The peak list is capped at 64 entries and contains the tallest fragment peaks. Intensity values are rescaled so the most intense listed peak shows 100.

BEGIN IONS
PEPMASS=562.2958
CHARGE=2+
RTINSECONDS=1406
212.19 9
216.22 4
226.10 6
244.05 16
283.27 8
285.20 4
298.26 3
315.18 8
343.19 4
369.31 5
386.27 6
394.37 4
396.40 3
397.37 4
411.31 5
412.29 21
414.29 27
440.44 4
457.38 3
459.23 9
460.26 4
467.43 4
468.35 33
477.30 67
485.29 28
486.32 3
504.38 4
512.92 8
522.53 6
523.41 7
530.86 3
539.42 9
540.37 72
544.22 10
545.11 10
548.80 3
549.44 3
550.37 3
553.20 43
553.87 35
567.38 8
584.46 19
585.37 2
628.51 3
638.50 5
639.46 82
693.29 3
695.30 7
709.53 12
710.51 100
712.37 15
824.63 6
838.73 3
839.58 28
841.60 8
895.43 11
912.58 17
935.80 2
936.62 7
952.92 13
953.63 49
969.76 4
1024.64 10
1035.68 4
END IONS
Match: VANEAVQEAGK(+8)
Est. probability: 99%
PTMs: a heavy SILAC label on K11
Molecular formula: C40[13C]6H78N12[15N]2O18
Calculated monoisotopic mass: 1122.5761 Da
Precursor mass error: +0.9 ppm
Backbone bonds with an ion: 9 of 10
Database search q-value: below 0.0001
Protein match: Pyruvate carboxylase (pycA, A0A0H3JRU9)
Precursor neutral mass: 1122.577 Da
What each peak is:
ion	m/z
y(7)	710.51
y(6)	639.46
y(5)	540.37
y(9)(2+)	477.30
y(9)	953.63
p-H2O(2+)	553.20
b(5)-NH3 or y(9)-H2O(2+)	468.35
b(5)	485.29
y(8)	839.58
b(4)	414.29
y(4)	412.29
b(6)	584.46
b(9)	912.58
b(7)	712.37
b(9)-NH3	895.43
y(10)	1024.64
y(2)	212.19
y(10)(2+)	512.92
b(8)	841.60
b(6)-NH3	567.38
y(3)	283.27
y(9)-NH3	936.62
y(5)-NH3	523.41
a(4)	386.27
b(3)	285.20
b(4)-NH3	397.37
y(4)-H2O	394.37
b(4)-H2O	396.40
a(5)	457.38
b(5) iso1	486.32
b(6) iso1	585.37

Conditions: Sample organism: Staphylococcus aureus subsp. aureus str. Newman. Proteins were proteolysed with trypsin. Fragmentation used: CID. MS2 resolution: low (0.5 m/z tolerance).